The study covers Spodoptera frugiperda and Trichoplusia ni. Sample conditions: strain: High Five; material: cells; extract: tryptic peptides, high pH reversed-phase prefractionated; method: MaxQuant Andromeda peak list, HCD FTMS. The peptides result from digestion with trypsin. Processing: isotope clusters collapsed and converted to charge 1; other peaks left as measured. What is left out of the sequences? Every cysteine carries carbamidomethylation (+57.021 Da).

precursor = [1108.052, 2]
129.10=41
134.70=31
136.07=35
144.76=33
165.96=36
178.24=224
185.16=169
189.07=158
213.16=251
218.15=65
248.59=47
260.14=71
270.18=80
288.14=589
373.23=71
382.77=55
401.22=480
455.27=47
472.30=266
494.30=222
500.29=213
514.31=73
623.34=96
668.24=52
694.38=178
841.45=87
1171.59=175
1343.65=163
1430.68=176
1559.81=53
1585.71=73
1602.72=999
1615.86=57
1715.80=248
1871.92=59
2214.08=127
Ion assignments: {"y1-H2O": 129.10, "Y immonium": 136.07, "a2": 185.16, "int MG": 189.07, "b2": 213.16, "y2": 218.15, "int GVI": 270.18, "int VMG": 288.14, "a4": 373.23, "b4": 401.22, "a5": 472.30, "y4": 494.30, "b5": 500.29, "y5": 623.34, "y6": 694.38, "y7": 841.45, "y10": 1171.59, "y12": 1343.65, "y13": 1430.68, "y15-NH3": 1585.71, "y15": 1602.72, "y16": 1715.80, "y18": 1871.92}
Shortlist: {"LVMGVIGDSGDTTQFAEYIAK": "confident"}
Modified residues: none | Elemental formula: C98H155N23O33S | Intensity explained: 84% | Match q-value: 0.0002 | Species: Trichoplusia ni | Residues whose order the peaks leave open: L1-V2, G7-D8, G10-D11, T12-Q14, Y18-I19, A20-K21